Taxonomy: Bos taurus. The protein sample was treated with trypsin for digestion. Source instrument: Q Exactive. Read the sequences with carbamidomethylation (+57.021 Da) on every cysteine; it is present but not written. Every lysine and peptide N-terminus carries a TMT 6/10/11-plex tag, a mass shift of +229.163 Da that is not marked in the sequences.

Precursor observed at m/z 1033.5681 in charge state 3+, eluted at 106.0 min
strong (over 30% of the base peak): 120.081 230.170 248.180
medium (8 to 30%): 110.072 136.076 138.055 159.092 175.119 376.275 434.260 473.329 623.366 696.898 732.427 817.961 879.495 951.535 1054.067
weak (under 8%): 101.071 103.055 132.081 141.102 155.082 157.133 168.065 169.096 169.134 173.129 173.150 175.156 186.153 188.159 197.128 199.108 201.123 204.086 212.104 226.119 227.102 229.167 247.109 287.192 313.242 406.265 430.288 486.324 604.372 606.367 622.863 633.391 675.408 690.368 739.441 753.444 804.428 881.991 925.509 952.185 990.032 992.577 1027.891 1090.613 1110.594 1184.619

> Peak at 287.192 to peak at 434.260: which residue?
The gap equals 147.068 and corresponds to phenylalanine (F), which has a residue mass of 147.068.

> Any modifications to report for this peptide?
No modifications to list.

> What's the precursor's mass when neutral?
Taking the proton mass 1.00728 off the m/z and then multiplying by 3 gives 3097.682 Da.

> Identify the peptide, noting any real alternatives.
GFPIKEDFLEQSEQLFGAKPM
Estimated probability: 0.99

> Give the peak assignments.
ion	m/z
imm Q	101.07
imm F	120.08
intact tag	230.17
y2	247.11
b1	287.19
a2	406.27
b2	434.26
int(GAK)	486.32
y3	604.37
b7²⁺	623.37
int(FGAK)	633.39
y4	675.41
b8²⁺	696.90
y5	732.43
b9²⁺	753.44
b10²⁺	817.96
y6	879.50
b11²⁺	881.99
b12²⁺	925.51
b13²⁺	990.03
y7	992.58
p-NH3³⁺	1027.89
b14²⁺	1054.07
b15²⁺	1110.59